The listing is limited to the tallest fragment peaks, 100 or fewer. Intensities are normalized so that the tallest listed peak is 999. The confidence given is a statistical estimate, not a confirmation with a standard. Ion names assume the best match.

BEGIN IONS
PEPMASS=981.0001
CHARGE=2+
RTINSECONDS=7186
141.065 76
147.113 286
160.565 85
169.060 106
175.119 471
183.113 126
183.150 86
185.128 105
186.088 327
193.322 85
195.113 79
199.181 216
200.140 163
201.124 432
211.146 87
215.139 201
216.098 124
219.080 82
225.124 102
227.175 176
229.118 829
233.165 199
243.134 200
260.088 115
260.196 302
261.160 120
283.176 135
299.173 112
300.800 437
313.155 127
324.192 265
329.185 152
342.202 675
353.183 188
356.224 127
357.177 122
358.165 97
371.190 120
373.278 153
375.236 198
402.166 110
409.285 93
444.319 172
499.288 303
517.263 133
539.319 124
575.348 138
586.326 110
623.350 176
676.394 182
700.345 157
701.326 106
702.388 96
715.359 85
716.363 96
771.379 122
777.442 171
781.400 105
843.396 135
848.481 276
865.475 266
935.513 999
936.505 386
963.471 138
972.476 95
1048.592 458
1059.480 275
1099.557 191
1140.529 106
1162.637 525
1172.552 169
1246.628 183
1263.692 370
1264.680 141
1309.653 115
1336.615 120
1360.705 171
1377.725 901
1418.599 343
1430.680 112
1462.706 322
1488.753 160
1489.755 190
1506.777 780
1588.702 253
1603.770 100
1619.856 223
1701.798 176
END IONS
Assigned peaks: {"147.113": "y1 +K", "260.196": "y2 +I", "373.278": "y3 +L", "444.319": "y4 +A", "936.505": "y8", "1099.557": "y9 +Y", "1246.628": "y10 +F", "1462.706": "y12 +SE", "200.140": "b2 +KA", "329.185": "b3 +E", "499.288": "b5 +GI", "586.326": "b6 +S", "715.359": "b7 +E", "1140.529": "b10 +FYD", "1418.599": "b12 +YD", "1588.702": "b14 +VA", "1701.798": "b15 +L", "183.113": "b2-NH3", "972.476": "parent-NH3 2+", "371.190": "int AEGI"}
Potential peptides:
1) KAEGISEFYDYDVALIK: almost certain, 99%
Chemical formula: C91H137N19O29
Monoisotopic mass: 1959.9830 Da
Error: +1.4 ppm
Precursor neutral mass: 1959.986 Da
Order not shown by the fragments: K1-A2, G4-I5, Y11-D12

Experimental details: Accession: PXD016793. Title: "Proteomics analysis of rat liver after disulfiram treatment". Biological source: Rattus norvegicus. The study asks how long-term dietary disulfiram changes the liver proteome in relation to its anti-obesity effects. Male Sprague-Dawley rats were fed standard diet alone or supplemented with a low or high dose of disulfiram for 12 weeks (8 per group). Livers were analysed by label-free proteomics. Conditions of this sample: strain: Sprague-Dawley; material: liver; treatment: none (standard diet alone); dose: 0 mg/kg body weight; medium: standard diet; time: 12 weeks. Digestion enzyme: trypsin. Instrument and fragmentation method: Q Exactive, HCD.